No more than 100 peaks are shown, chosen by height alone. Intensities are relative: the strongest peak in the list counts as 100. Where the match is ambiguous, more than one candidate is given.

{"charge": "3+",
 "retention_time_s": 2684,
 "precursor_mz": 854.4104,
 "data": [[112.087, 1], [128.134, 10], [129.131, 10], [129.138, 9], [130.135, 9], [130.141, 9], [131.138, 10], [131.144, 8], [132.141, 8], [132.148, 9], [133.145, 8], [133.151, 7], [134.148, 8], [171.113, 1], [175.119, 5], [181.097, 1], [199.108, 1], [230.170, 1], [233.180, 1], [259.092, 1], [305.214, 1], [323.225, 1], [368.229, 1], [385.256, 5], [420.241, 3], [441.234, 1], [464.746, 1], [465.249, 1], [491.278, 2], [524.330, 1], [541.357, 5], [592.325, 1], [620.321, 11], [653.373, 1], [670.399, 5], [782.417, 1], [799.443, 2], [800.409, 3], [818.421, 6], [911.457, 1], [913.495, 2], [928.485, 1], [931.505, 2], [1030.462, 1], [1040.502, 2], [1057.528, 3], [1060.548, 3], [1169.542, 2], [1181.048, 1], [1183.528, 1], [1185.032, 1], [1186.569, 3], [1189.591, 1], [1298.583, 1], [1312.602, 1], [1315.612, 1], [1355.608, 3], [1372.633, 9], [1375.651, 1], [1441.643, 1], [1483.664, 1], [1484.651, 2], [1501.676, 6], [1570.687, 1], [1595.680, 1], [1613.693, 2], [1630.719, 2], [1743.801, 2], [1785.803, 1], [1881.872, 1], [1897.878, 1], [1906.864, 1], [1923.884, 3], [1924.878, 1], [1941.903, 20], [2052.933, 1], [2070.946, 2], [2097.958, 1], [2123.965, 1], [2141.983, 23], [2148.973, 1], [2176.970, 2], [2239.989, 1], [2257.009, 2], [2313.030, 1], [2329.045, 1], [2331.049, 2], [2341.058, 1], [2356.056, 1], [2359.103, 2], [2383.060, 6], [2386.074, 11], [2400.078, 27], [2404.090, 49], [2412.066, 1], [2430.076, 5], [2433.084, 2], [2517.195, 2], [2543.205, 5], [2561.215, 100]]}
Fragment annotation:
175.119	y1 +R
385.256	y3 +PL
541.357	y4 +R
670.399	y5 +E
799.443	y6 +E
928.485	y7 +E
464.746	y7(2+)
1057.528	y8 +E
1186.569	y9 +E
1315.612	y10 +E
1372.633	y11 +G
1501.676	y12 +E
1630.719	y13 +E
1743.801	y14 +L
1941.903	y16 +PT
2070.946	y17 +E
2141.983	y18 +A
420.241	b1 +(tmtpro)-D
491.278	b2 +A
620.321	b3 +E
818.421	b5 +PT
931.505	b6 +L
1060.548	b7 +E
1189.591	b8 +E
1375.651	b10 +GE
2176.970	b16
368.229	y3-17
524.330	y4-17
653.373	y5-17
782.417	y6-17
911.457	y7-17
1040.502	y8-17
1169.542	y9-17
1298.583	y10-17
1355.608	y11-17
1483.664	y12-18
1484.651	y12-17
1613.693	y13-17
1923.884	y16-18
2052.933	y17-18
2123.965	y18-18
800.409	b5-18
913.495	b6-18
2257.009	b17-17
592.325	a3
2148.973	a16
2561.215	parent
171.113	int PT-28
181.097	int PT-18
199.108	int PT
259.092	int EE
441.234	int EPTL
112.087	immonium R-17
305.214	tag ion
128.134	tag reporter
129.131	tag reporter
129.138	tag reporter
130.135	tag reporter
130.141	tag reporter
131.138	tag reporter
131.144	tag reporter
132.141	tag reporter
132.148	tag reporter
133.145	tag reporter
133.151	tag reporter
134.148	tag reporter
465.249	y7(2+) isotope
1924.878	y16-18 isotope
Possible peptides: {"(tmtpro)-DAEPTLEEGEEEEEERPLR": 0.99}
Calculated monoisotopic mass: 2560.2101 Da
Intensity explained: 74%
Backbone bonds with an ion: 16 of 18
Protein match: Sosondowah ankyrin repeat domain family member C (Sowahc, A0A8I5ZZT6)
Residues: 482-500
Species: Rattus norvegicus
Order not shown by the fragments: P4-T5, P17-L18

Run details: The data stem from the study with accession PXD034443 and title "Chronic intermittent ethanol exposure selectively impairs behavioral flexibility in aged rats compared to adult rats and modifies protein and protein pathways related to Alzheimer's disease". Sample: Rattus norvegicus. Recorded for this sample: material: hippocampus; time: aged (70 weeks old at start); tmt mix: ethanol gavage and water gavage rats; fraction: 18. Protease used: trypsin. Mass spectrometer used: Q Exactive HF.